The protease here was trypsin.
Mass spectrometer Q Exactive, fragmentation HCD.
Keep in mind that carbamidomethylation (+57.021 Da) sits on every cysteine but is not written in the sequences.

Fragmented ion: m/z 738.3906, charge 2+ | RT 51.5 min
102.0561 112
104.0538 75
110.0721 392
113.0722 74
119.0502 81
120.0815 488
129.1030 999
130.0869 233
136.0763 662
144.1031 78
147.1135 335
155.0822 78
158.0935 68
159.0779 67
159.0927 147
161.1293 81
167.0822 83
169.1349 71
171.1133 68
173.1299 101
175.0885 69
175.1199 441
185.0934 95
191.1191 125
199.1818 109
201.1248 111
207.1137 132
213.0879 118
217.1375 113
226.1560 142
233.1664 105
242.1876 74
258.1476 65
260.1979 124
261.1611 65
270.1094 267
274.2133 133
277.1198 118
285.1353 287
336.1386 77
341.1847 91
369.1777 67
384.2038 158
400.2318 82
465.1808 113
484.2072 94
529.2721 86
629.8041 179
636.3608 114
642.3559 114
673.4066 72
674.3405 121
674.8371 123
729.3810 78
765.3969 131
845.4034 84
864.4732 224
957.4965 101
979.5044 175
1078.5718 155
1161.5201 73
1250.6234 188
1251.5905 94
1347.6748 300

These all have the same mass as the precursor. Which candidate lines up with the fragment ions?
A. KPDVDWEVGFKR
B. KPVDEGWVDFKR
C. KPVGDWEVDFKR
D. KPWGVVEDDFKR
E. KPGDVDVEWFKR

Best fit: E
The b and y ion matches total 6 for A, 5 for B, 6 for C, 5 for D and 9 for E.

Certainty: 0.99
Identified fragments: 175.1199 is y1 +R, 636.3608 is y4 +WFK, 864.4732 is y6 +VE, 979.5044 is y7 +D, 1078.5718 is y8 +V, 1250.6234 is y10 +GD, 1347.6748 is y11 +P, 674.3405 is y11++, 226.1560 is b2 +KP, 158.0935 is y1-NH3, 729.3810 is precursor-H2O++, 270.1094 is int(PGD), 369.1777 is int(PGDV), 484.2072 is int(PGDVD), 102.0561 is imm E, 120.0815 is imm F, 159.0927 is imm W, 674.8371 is y11++ isotope